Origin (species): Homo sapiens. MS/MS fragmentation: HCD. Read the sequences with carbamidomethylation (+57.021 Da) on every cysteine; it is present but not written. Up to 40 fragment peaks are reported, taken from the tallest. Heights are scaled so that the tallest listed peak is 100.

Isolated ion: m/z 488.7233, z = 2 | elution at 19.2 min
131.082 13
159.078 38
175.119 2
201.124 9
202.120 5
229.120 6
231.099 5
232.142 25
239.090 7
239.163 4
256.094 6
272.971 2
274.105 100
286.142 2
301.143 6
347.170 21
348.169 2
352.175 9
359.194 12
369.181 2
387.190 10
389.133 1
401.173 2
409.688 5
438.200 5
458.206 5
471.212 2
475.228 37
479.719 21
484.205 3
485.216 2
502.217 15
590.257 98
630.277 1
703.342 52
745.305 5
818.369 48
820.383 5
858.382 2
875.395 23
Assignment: TGDLDQDGR
Confidence in the match: very high, 99%
Molecular formula: C37H61N13O18
Monoisotopic mass: 975.4258 Da
Error: +6.4 ppm
Share of listed intensity explained: 93%
Bonds covered: 8 of 8
Species: Homo sapiens
Precursor neutral mass: 975.432 Da
Marked peaks: 274.105 is b3 | 590.257 is y5 | 703.342 is y6 | 818.369 is y7 | 159.078 is b2 | 475.228 is y4 | 232.142 is y2 | 875.395 is y8 | 347.170 is y3 | 479.719 is p-H2O 2+ | 502.217 is b5 | 131.082 is a2 | 359.194 is a4 | 387.190 is b4 | 352.175 is y6 2+ | 201.124 is internal DL-CO | 256.094 is b3-H2O | 229.120 is internal DL | 438.200 is y8 2+ | 409.688 is y7 2+ | 458.206 is y4-NH3 | 745.305 is b7 | 484.205 is b5-H2O | 175.119 is y1 | 401.173 is y7-NH3 2+ | 369.181 is b4-H2O | 286.142 is internal GDL | 630.277 is b6